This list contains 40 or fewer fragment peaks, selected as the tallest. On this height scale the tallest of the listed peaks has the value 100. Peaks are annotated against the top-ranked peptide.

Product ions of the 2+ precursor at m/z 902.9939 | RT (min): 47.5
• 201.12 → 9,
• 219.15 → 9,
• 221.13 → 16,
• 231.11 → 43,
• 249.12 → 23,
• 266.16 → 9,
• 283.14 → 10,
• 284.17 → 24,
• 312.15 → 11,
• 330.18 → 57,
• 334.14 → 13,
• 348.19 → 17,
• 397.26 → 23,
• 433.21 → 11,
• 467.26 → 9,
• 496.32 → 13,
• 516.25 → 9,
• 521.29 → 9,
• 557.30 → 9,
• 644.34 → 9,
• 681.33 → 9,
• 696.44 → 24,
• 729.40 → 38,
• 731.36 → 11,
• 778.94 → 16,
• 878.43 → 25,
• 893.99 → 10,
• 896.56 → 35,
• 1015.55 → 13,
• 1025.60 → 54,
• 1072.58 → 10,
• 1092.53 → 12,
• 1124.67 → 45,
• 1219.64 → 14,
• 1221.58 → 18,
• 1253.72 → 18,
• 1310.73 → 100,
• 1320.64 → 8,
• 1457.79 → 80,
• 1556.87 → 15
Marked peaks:
- y12, 1310.73
- y13, 1457.79
- b3-H2O, 330.18
- y9, 1025.60
- y10, 1124.67
- b2-H2O, 231.11
- y13(2+), 729.40
- y8, 896.56
- y2, 284.17
- y6, 696.44
- b2, 249.12
- y3, 397.26
- y11, 1253.72
- b3, 348.19
- y14(2+), 778.94
- a2, 221.13
- y14, 1556.87
- y4, 496.32
- FGE internal, 334.14
- VFGE internal, 433.21
- p-H2O(2+), 893.99
- y2-H2O, 266.16
- b6, 681.33
- TV internal, 201.12
Peptide: FTVFGEVESLSLVLHK, 0.99
PTMs: none
Molecular formula: C85H133N19O24
Theoretical neutral mass: 1803.9771 Da
Matched intensity: 79%
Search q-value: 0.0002
Observed mass: 1803.973 Da
Residues the ladder does not order: F1-T2, S9-L10, S11-L12, H15-K16

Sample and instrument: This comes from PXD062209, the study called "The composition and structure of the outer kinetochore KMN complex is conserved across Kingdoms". This one is from Arabidopsis thaliana. Arabidopsis cell cultures expressing GSrhino-tagged baits; GSrhino affinity pull-down, on-bead tryptic digestion; LC-MS/MS on Q Exactive; NSAF-based filtering against a control AP-MS dataset. Sample conditions: material: cell suspension culture; extract: GSrhino affinity purification, on-bead digest. Cleavage enzyme: trypsin. Source instrument: Q Exactive.